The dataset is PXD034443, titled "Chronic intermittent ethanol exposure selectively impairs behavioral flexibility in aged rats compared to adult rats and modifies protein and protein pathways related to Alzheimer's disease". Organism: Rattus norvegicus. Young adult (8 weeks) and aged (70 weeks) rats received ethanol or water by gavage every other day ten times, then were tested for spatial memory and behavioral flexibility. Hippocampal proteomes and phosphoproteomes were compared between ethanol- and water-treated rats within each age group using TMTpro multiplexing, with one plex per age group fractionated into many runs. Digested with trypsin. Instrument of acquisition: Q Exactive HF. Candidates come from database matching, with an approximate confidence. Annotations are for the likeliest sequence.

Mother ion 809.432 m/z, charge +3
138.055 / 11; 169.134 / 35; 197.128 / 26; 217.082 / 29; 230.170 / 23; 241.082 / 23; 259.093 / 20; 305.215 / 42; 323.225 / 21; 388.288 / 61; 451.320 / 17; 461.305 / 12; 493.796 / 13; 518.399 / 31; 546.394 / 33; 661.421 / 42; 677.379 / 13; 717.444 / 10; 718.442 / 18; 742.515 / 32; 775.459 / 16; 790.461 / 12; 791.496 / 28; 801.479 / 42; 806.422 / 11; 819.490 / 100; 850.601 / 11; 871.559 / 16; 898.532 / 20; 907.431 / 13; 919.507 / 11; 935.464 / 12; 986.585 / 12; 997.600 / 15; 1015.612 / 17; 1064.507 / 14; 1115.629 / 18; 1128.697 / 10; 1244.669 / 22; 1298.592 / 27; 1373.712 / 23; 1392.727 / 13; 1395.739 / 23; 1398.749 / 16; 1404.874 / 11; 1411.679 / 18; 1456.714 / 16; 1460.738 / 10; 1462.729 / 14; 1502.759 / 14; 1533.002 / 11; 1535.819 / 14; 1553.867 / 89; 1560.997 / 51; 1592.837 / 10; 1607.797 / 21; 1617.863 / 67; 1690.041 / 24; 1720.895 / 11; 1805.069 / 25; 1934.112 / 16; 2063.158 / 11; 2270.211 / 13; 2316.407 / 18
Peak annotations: y8 (1298.592), y9 (1411.679), y11 (1607.797), b2 (546.394), b3 (661.421), b4 (718.442), b5 (819.490), b7 (1015.612), b8 (1128.697), b9 (1560.997), b10 (1690.041), b11 (1805.069), b12 (1934.112), b13 (2063.158), y2-H2O (217.082), b5-H2O (801.479), b6-H2O (898.532), b7-H2O (997.600), a2 (518.399), a5 (791.496), a9 (1533.002), K[+304.2071]ED internal (677.379), PVIK[+304.2071] internal (742.515), IK[+304.2071]ED internal (790.461), K[+304.2071]EDE internal (806.422), PVIK[+304.2071]E internal (871.559), PVIK[+304.2071]ED internal (986.585), cleaved tag (305.215)
Top hit: K[+304.2071]LDGTPVIK[+304.2071]EDEEEES (99%)
Molecular formula: C92[13C]14H174N20[15N]4O39
Calculated mass: 2425.2721 Da
Bonds covered: 11 of 15